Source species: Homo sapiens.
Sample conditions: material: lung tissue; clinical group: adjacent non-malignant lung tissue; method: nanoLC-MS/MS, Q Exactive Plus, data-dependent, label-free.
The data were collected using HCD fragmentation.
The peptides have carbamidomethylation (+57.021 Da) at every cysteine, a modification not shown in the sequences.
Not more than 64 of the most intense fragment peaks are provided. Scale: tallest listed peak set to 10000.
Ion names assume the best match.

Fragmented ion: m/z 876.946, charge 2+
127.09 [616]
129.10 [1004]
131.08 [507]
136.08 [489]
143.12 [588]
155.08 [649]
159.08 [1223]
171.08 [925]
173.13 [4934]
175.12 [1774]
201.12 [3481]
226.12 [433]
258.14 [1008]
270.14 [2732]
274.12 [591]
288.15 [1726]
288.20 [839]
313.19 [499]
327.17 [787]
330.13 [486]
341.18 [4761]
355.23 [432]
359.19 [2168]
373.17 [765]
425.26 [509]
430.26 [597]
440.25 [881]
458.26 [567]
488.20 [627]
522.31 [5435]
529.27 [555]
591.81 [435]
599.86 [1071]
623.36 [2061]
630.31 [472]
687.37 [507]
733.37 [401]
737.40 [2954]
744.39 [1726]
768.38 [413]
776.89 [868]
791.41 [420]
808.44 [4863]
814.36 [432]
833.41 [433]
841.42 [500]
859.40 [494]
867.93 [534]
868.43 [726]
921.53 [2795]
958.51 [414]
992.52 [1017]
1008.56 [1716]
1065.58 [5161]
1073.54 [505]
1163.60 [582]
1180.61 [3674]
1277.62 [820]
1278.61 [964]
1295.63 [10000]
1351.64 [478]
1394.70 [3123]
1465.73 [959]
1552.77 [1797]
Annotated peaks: 131.08 = internal SA-28, 159.08 = internal SA, 173.13 = a2, 175.12 = y1, 201.12 = b2, 258.14 = internal SAV, 270.14 = b3-18, 288.15 = b3, 288.20 = y2, 330.13 = internal VDN(deam), 341.18 = b4-18, 359.19 = b4, 373.17 = internal SAVD, 425.26 = y3, 430.26 = a5, 440.25 = b5-18, 458.26 = b5, 522.31 = y4, 623.36 = y5, 733.37 = y14^2, 737.40 = y6, 768.38 = y15-17^2, 776.89 = y15^2, 791.41 = y7-17, 808.44 = y7, 868.43 = precursor-17^2, 921.53 = y8, 1008.56 = y9, 1065.58 = y10, 1180.61 = y11, 1277.62 = y12-18, 1278.61 = y12-17, 1295.63 = y12, 1394.70 = y13, 1465.73 = y14, 1552.77 = y15
Best candidate: SISAVDN(deam)GSLANTPHLR
Confidence in the match: 0.99
Molecular formula: C73H121N23O27; Theoretical neutral mass: 1751.8802 Da; Explained intensity: 81%; Cleavages seen: 15 of 16; Source protein: Decorin (DCN, P07585); Protein positions: 256-272; Protein's organism: Homo sapiens; Residues the ladder does not order: S1-I2